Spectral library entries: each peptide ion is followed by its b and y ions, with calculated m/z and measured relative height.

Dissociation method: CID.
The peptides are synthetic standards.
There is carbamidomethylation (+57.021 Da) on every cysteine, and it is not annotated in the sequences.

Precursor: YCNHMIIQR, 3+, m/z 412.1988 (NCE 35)
'175.119','7' y_1
'208.634','2' y_3++
'265.176','2' y_4++
'288.105','8' b_4++
'303.178','17' y_2
'324.101','16' b_2
'330.697','13' y_5++
'353.625','20' b_5++
'399.226','7' y_6++
'416.262','30' y_3
'438.144','2' b_3
'456.248','100' y_7++
'466.710','3' b_7++
'529.346','50' y_4
'530.739','17' b_8++
'536.263','62' y_8++
'575.203','30' b_4
'660.386','12' y_5
'706.244','8' b_5
'819.328','3' b_6

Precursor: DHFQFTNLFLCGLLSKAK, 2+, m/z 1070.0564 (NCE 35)
'400.162','9' b_3
'433.277','10' y_4
'495.294','1' y_9++
'528.220','11' b_4
'546.361','6' y_5
'575.769','1' b_9++
'625.370','6' y_11++
'632.311','3' b_10++
'659.445','6' y_6
'675.289','14' b_5
'682.392','3' y_12++
'712.327','4' b_11++
'716.466','13' y_7
'740.838','10' b_12++
'776.336','10' b_6
'797.380','9' b_13++
'806.450','7' y_14++
'853.922','7' b_14++
'870.479','10' y_15++
'876.497','20' y_8
'890.379','13' b_7
'897.438','4' b_15++
'944.013','46' y_16++
'961.485','11' b_16++
'989.581','30' y_9
'997.004','36' b_17++
'1003.463','50' b_8
'1012.543','100' y_17++
'1136.650','36' y_10
'1150.532','23' b_9
'1249.734','14' y_11
'1263.616','20' b_10
'1363.777','21' y_12
'1423.646','9' b_11
'1464.824','34' y_13
'1480.668','3' b_12
'1593.752','14' b_13
'1611.893','26' y_14
'1706.836','11' b_14
'1739.951','21' y_15
'1793.868','3' b_15
'1887.020','7' y_16

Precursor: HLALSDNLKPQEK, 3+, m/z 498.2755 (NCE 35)
'251.150','20' b_2
'276.155','3' y_2
'315.184','2' y_5++
'322.187','3' b_3
'371.727','3' y_6++
'404.214','1' y_3
'428.748','22' y_7++
'432.732','1' b_8++
'435.271','5' b_4
'486.261','7' y_8++
'501.267','4' y_4
'522.303','2' b_5
'529.777','8' y_9++
'586.320','11' y_10++
'621.838','100' y_11++
'629.362','13' y_5
'637.330','15' b_6
'673.857','6' b_12++
'678.380','39' y_12++
'742.446','4' y_6
'751.373','10' b_7
'856.489','2' y_7
'864.457','13' b_8
'992.552','1' b_9

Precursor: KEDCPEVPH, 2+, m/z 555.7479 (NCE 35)
'156.077','2' y_1
'241.124','2' y_4++
'253.130','48' y_2
'258.145','5' b_2
'289.650','1' y_5++
'352.198','7' y_3
'369.666','1' y_6++
'373.172','16' b_3
'380.153','2' b_6++
'427.179','2' y_7++
'429.687','5' b_7++
'478.213','4' b_8++
'481.241','4' y_4
'491.700','4' y_8++
'533.202','16' b_4
'578.293','17' y_5
'630.255','2' b_5
'738.324','17' y_6
'759.298','20' b_6
'853.351','10' y_7
'858.366','100' b_7
'955.419','17' b_8
'982.393','14' y_8

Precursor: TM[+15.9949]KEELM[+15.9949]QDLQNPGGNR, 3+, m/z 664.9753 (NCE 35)
'249.090','3' b_2
'250.632','6' y_5++
'289.162','1' y_2
'307.654','2' y_6++
'346.183','4' y_3
'371.683','4' y_7++
'377.185','4' b_3
'403.205','8' y_4
'428.225','7' y_8++
'448.199','5' b_7++
'485.739','4' y_9++
'500.258','100' y_5
'506.228','6' b_4
'512.228','6' b_8++
'549.768','8' y_10++
'569.741','42' b_9++
'614.300','62' y_6
'623.286','15' y_11++
'626.283','29' b_10++
'635.271','14' b_5
'679.828','4' y_12++
'690.313','38' b_11++
'742.359','45' y_7
'744.349','3' y_13++
'747.334','85' b_12++
'748.355','20' b_6
'795.861','5' b_13++
'808.870','4' y_14++
'824.371','5' b_14++
'852.882','3' b_15++
'855.443','16' y_8
'872.918','19' y_15++
'895.390','9' b_7
'909.904','3' b_16++
'946.435','1' y_16++
'970.470','7' y_9
'1023.449','3' b_8
'1098.529','4' y_10
'1138.475','6' b_9
'1251.560','4' b_10
'1379.618','4' b_11
'1493.661','2' b_12

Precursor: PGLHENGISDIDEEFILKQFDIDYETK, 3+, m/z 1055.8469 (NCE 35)
'324.659','3' b_6++
'353.169','2' b_7++
'377.203','10' y_3
'405.224','11' b_4
'442.206','2' y_7++
'453.227','3' b_9++
'510.741','7' b_10++
'534.267','24' b_5
'540.266','62' y_4
'579.769','1' y_9++
'624.796','15' b_12++
'643.817','9' y_10++
'648.310','9' b_6
'655.293','20' y_5
'689.318','11' b_13++
'700.359','11' y_11++
'705.331','11' b_7
'753.839','22' b_14++
'756.901','8' y_12++
'768.377','52' y_6
'818.416','37' b_8
'827.373','46' b_15++
'830.435','29' y_13++
'883.404','38' y_7
'894.956','13' y_14++
'905.448','13' b_9
'940.457','29' b_17++
'959.478','50' y_15++
'1004.505','41' b_18++
'1016.991','14' y_16++
'1020.474','84' b_10
'1030.473','46' y_8
'1068.534','10' b_19++
'1073.533','27' y_17++
'1131.047','6' y_18++
'1133.559','18' b_11
'1142.068','72' b_20++
'1158.531','70' y_9
'1174.563','52' y_19++
'1199.582','79' b_21++
'1231.105','12' y_20++
'1248.585','30' b_12
'1256.124','37' b_22++
'1259.615','36' y_21++
'1286.626','63' y_10
'1313.637','100' b_23++
'1316.637','66' y_22++
'1377.628','25' b_13
'1381.158','57' y_23++
'1395.169','31' b_24++
'1399.710','49' y_11
'1459.690','85' b_25++
'1506.230','3' y_25++
'1506.671','20' b_14
'1510.214','9' b_26++
'1512.794','10' y_12
'1534.740','2' y_26++
'1653.739','14' b_15
'1659.863','5' y_13
'1766.823','16' b_16
'1788.905','2' y_14
'1879.907','16' b_17
'1917.948','1' y_15

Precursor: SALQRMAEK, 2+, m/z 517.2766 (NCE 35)
'147.113','4' y_1
'159.076','6' b_2
'239.620','2' y_4++
'272.160','7' b_3
'276.155','10' y_2
'278.664','1' b_5++
'344.184','2' b_6++
'347.193','10' y_3
'379.703','4' b_7++
'381.700','6' y_6++
'400.219','5' b_4
'438.242','65' y_7++
'444.224','6' b_8++
'473.761','35' y_8++
'478.233','21' y_4
'556.320','12' b_5
'634.334','22' y_5
'687.361','17' b_6
'758.398','56' b_7
'762.393','32' y_6
'875.477','30' y_7
'887.440','100' b_8
'946.514','1' y_8

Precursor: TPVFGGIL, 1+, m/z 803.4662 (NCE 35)
'298.176','3' b_3
'445.245','7' b_4
'502.266','5' b_5
'506.297','12' y_5
'559.287','10' b_6
'605.366','1' y_6
'672.372','100' b_7
'702.419','4' y_7

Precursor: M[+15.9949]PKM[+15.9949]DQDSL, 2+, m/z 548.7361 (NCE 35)
'219.134','17' y_2
'245.095','4' b_2
'334.161','4' y_3
'373.190','4' b_3
'382.159','3' b_6++
'439.673','34' b_7++
'462.219','10' y_4
'475.218','39' y_8++
'483.189','100' b_8++
'520.226','3' b_4
'577.246','1' y_5
'635.253','13' b_5
'724.282','5' y_6
'763.311','19' b_6
'852.377','6' y_7
'878.338','32' b_7
'949.430','3' y_8
'965.370','6' b_8

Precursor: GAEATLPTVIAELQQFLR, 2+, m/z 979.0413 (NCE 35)
'435.271','5' y_3
'543.277','13' b_6
'563.330','6' y_4
'640.330','3' b_7
'691.389','20' y_5
'764.448','5' y_13++
'804.473','11' y_6
'840.446','6' b_9
'850.491','2' y_15++
'915.012','4' y_16++
'933.515','18' y_7
'950.531','3' y_17++
'953.530','6' b_10
'1004.552','27' y_8
'1024.567','4' b_11
'1117.636','26' y_9
'1153.610','6' b_12
'1266.694','3' b_13
'1317.753','2' y_11
'1394.753','6' b_14
'1414.805','100' y_12
'1527.889','9' y_13
'1628.937','1' y_14
'1782.964','3' b_17

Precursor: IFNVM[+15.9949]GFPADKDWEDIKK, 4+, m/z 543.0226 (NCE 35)
'261.160','4' b_2
'375.203','2' b_3
'409.724','4' y_6++
'448.898','29' y_11+++
'474.271','3' b_4
'497.921','2' y_12+++
'516.928','2' y_13+++
'531.285','2' y_8++
'565.940','5' y_14+++
'588.798','1' y_9++
'598.963','8' y_15+++
'621.307','6' b_5
'624.317','4' y_10++
'636.977','60' y_16+++
'672.843','100' y_11++
'676.321','3' b_12++
'678.328','21' b_6
'686.000','27' y_17+++
'746.378','1' y_12++
'774.888','11' y_13++
'825.396','4' b_7
'848.406','6' y_14++

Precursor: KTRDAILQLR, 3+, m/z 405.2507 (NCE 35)
'175.119','3' y_1
'251.143','6' b_4++
'265.176','9' y_4++
'286.661','1' b_5++
'288.203','9' y_2
'321.719','1' y_5++
'343.203','13' b_6++
'386.251','8' b_3
'399.745','100' b_7++
'416.262','29' y_3
'463.775','2' b_8++
'492.801','3' y_8++
'501.278','2' b_4
'529.346','35' y_4
'543.325','59' y_9++
'642.430','2' y_5
'685.399','3' b_6
'713.467','8' y_6

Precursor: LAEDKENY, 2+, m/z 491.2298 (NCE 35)
'182.081','18' y_1
'185.128','41' b_2
'279.150','2' b_5++
'296.124','2' y_2
'314.171','9' b_3
'399.169','14' y_6++
'400.693','8' b_7++
'425.167','7' y_3
'429.198','6' b_4
'434.688','3' y_7++
'553.262','8' y_4
'557.293','3' b_5
'668.289','29' y_5
'686.336','4' b_6
'797.331','100' y_6
'800.378','20' b_7
'868.368','14' y_7